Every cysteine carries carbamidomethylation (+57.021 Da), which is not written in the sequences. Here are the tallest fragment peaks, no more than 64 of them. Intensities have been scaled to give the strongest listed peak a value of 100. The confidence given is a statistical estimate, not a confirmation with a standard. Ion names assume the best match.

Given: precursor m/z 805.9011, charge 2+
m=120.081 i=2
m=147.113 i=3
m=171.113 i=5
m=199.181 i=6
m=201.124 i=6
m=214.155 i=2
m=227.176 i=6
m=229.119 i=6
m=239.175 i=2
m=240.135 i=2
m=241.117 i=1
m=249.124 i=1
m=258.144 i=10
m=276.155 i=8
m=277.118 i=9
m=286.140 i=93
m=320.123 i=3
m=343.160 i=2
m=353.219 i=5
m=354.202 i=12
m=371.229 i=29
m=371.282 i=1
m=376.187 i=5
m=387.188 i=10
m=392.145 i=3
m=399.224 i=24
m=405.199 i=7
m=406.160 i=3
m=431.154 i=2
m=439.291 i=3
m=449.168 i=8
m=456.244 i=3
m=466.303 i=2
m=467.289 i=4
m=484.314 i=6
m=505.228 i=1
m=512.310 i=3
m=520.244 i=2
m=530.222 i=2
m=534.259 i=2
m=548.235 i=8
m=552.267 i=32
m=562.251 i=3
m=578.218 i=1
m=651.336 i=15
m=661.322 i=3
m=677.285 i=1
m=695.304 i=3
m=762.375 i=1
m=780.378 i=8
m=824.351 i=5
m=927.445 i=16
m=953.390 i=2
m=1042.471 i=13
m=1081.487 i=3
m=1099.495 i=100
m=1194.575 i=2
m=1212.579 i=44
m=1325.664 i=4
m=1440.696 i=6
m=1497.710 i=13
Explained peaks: 147.113 y1 +K | 276.155 y2 +E | 405.199 y3 +E | 552.267 y4 +F | 651.336 y5 +V | 780.378 y6 +E | 927.445 y7 +F | 1042.471 y8 +D | 1099.495 y9 +G | 1212.579 y10 +L | 1325.664 y11 +L | 1440.696 y12 +D | 1497.710 y13 +G | 171.113 b2 +IG | 286.140 b3 +D | 399.224 b4 +L | 512.310 b5 +L | 387.188 y3-H2O | 534.259 y4-H2O | 1081.487 y9-H2O | 1194.575 y10-H2O | 258.144 a3 | 371.229 a4 | 484.314 a5 | 199.181 int. LL-CO | 201.124 int. DL-CO | 227.176 int. LL | 229.119 int. DL | 249.124 int. FE-CO | 277.118 int. FE | 320.123 int. GDF | 376.187 int. FEV | 392.145 int. DFE | 406.160 int. FEE | 449.168 int. GDFE | 505.228 int. EVFE | 120.081 Imm-F
Interpretation: IGDLLGDFEVFEEK
ID confidence: very high, 99%
PTMs: none | Elemental formula: C74H111N15O25 | Error: +0.1 ppm | Explained intensity: 88% | Backbone bonds with an ion: 13 of 13 | Precursor neutral mass: 1609.788 Da

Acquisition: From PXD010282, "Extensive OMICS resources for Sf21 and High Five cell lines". Species listed for the study: Spodoptera frugiperda and Trichoplusia ni. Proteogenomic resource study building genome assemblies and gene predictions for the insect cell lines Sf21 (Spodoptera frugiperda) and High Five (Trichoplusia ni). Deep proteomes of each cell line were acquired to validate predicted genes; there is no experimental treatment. The sample: strain: High Five; material: cells; extract: tryptic peptides, high pH reversed-phase prefractionated; method: MaxQuant Andromeda peak list, HCD FTMS. Enzyme: trypsin. The peak lists were processed by MaxQuant, which moves fragments of known charge to their 1+ m/z.